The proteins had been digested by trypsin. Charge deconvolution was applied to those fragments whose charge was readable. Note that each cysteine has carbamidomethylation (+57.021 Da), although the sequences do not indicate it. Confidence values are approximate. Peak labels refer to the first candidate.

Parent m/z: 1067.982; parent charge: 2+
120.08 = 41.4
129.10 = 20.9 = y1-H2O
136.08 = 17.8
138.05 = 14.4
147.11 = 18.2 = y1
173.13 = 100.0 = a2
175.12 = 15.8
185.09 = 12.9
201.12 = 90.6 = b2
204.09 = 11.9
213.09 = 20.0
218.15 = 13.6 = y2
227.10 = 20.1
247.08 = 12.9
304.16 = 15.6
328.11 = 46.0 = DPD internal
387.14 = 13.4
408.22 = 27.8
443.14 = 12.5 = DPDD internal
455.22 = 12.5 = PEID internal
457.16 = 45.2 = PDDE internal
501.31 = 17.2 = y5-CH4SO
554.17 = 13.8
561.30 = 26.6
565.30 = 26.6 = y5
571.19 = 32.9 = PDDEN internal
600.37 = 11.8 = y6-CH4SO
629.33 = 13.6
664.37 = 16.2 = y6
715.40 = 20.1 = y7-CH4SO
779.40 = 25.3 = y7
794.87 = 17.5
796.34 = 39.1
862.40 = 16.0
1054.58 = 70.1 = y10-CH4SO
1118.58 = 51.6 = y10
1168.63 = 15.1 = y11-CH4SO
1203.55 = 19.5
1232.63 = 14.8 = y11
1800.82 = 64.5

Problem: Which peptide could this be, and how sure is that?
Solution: SLMDPDDENPEIDVSM[Oxidation]LAK (near certain, 99%)

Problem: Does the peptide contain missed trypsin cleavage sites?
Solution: Count: 0.

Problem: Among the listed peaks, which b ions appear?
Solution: b2.